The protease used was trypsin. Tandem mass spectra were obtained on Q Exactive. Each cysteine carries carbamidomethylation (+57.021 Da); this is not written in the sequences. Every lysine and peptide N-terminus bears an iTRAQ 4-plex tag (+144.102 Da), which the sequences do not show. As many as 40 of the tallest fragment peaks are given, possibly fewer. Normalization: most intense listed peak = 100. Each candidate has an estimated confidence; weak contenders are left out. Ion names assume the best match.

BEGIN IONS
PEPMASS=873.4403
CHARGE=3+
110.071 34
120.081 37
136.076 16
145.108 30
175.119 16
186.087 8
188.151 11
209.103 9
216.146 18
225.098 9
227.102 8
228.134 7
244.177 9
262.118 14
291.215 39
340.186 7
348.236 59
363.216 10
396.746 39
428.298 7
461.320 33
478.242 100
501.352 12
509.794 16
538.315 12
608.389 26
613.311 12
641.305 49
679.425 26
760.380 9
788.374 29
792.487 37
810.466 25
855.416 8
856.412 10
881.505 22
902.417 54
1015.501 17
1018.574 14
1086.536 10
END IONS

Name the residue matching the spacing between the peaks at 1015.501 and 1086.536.
Gap 71.035: alanine (A), residue mass 71.037.

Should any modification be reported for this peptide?
No, there is none to report.

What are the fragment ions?
immonium H at 110.071 | immonium F at 120.081 | immonium Y at 136.076 | intact tag at 145.108 | internal AN at 186.087 | a1 at 188.151 | internal HA at 209.103 | b1 at 216.146 | internal SH at 225.098 | internal NL at 228.134 | internal FN at 262.118 | y1 at 291.215 | y2 at 348.236 | b2 at 363.216 | y3 at 461.320 | b3 at 478.242 | y4 at 608.389 | a4 at 613.311 | b4 at 641.305 | y5 at 679.425 | a5 at 760.380 | b5 at 788.374 | y6 at 810.466 | y7 at 881.505 | b6 at 902.417 | b7 at 1015.501 | b8 at 1086.536

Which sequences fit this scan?
AFDYFNLAANAGNSHAMAFLGK
Conf.: near certain, 99%

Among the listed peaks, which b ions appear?
b1, b2, b3, b4, b5, b6, b7 and b8.